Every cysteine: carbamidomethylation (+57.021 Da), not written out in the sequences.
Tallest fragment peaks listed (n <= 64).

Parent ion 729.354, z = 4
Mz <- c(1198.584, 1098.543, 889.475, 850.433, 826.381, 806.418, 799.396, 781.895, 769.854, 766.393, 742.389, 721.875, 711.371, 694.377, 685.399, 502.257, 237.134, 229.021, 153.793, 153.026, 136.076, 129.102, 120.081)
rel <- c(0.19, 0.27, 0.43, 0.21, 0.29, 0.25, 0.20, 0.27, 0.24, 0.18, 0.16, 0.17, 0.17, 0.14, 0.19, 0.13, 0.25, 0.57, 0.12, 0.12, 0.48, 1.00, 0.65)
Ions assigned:
120.081 → immonium F
769.854 → b13^2+
781.895 → y13^2+
799.396 → y20^3+
826.381 → b14^2+
850.433 → y14^2+
889.475 → y7
1098.543 → y18^2+
1198.584 → y20^2+
Candidate: KEFNAETFTFHADICTLSEKERQI - 0.90
PTMs: only the fixed ones | Chemical formula: C128H196N34O42S | Monoisotopic mass: 2913.3967 Da | Bonds covered: 7 of 23 | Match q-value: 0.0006 | From protein: Albumin (ALB, P02768) | Observed mass: 2913.387 Da

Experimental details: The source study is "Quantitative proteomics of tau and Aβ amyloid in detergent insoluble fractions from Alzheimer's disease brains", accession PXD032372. Taxonomy: Homo sapiens. The sample: material: frontal cortex; clinical group: Alzheimer's disease. Proteolysis: Lys-N. The instrument in this experiment was Orbitrap Eclipse; ions were fragmented by HCD.